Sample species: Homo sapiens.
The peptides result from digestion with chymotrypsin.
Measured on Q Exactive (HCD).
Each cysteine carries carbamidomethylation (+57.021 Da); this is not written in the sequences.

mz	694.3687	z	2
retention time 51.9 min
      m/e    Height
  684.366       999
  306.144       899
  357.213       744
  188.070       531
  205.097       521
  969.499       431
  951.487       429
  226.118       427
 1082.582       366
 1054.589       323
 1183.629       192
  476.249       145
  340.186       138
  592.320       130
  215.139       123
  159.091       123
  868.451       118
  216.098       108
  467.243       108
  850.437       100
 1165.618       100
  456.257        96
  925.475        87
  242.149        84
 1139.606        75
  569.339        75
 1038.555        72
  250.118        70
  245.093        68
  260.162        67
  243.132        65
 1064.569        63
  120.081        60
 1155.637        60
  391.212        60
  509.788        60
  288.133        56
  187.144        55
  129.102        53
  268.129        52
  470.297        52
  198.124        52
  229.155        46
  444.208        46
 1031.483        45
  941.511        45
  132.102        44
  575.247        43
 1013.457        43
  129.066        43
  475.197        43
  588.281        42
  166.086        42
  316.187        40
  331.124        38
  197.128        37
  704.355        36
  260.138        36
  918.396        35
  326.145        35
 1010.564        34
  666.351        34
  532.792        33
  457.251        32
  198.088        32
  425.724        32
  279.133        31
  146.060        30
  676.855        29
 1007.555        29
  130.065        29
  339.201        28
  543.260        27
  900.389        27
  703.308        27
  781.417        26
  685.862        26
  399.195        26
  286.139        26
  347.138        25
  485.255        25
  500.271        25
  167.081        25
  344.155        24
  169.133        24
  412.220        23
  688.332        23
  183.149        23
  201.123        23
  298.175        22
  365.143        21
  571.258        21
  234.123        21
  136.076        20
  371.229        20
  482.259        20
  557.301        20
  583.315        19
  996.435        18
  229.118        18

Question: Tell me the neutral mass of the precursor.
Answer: First m/z − 1.00728, then × 2: 1386.723 Da.

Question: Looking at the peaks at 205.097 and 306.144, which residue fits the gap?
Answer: It works out to 101.047, which fits threonine (T) (residue mass 101.048).

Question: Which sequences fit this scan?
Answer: ARLDIDPSTITW
P(correct): 0.90

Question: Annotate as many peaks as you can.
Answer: imm(W) at 159.091; internal TI-28 at 187.144; internal TI-18 at 197.128; internal LD-28 at 201.123; y1 at 205.097; internal TI at 215.139; internal LD at 229.118; internal PST-18 at 268.129; internal PST at 286.139; y2-18 at 288.133; internal TIT-18 at 298.175; y2 at 306.144; internal TIT at 316.187; b7(2+) at 391.212; b8-18(2+) at 425.724; b4 at 456.257; b9-18(2+) at 476.249; b9(2+) at 485.255; internal PSTIT at 500.271; b10-18(2+) at 532.792; b5 at 569.339; b11-18(2+) at 583.315; b11(2+) at 592.320; b6-18 at 666.351; b6 at 684.366; y6 at 704.355; b7 at 781.417; b8-18 at 850.437; b8 at 868.451; b9-18 at 951.487; b9 at 969.499; a10 at 1054.589; b10-18 at 1064.569; b10 at 1082.582; a11 at 1155.637; b11-18 at 1165.618; b11 at 1183.629
Further peaks fit a co-eluting peptide: GASQMLDSQLPQL, charge 2, m/z 694.35; its peaks: b2 at 129.066; y1 at 132.102; b3 at 216.098; y2 at 260.162; b4 at 344.155; y3 at 357.213; y4 at 470.297; b5 at 475.197; b6 at 588.281; b7 at 703.308; b9 at 918.396; b10 at 1031.483